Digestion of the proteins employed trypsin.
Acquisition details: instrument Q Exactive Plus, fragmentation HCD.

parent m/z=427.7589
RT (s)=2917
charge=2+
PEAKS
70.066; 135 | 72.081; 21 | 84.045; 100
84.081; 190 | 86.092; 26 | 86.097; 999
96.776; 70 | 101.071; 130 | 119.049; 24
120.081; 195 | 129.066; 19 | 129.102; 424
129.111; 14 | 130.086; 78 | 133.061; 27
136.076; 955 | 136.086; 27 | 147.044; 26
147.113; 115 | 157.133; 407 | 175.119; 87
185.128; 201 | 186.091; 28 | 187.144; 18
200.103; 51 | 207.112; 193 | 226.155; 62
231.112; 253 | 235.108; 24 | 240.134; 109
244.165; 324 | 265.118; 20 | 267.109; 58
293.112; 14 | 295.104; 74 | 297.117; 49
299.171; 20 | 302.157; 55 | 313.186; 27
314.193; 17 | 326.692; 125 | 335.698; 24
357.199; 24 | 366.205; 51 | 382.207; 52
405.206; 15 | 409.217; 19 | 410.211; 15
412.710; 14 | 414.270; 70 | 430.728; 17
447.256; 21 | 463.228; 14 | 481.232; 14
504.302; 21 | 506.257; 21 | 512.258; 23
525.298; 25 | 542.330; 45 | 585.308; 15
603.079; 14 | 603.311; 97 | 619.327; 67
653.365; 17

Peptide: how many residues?
It has 8 residues.

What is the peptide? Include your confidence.
LAQQGLPK, 99%

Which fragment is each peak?
70.066	imm(P)
84.045	imm(Q-NH3)
84.081	imm(K-NH3)
86.097	imm(L/I)
101.071	imm(Q)
129.102	y1-H2O
130.086	y1-NH3
147.113	y1
157.133	a2
185.128	b2
226.155	y2-H2O
244.165	y2
299.171	QGL internal
313.186	b3
335.698	y6++
414.270	y4
525.298	y5-NH3
542.330	y5
653.365	y6-NH3

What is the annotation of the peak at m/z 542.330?
The identity of the m/z 542.330 peak is y5: the last 5 residues (QGLPK), charge 1+.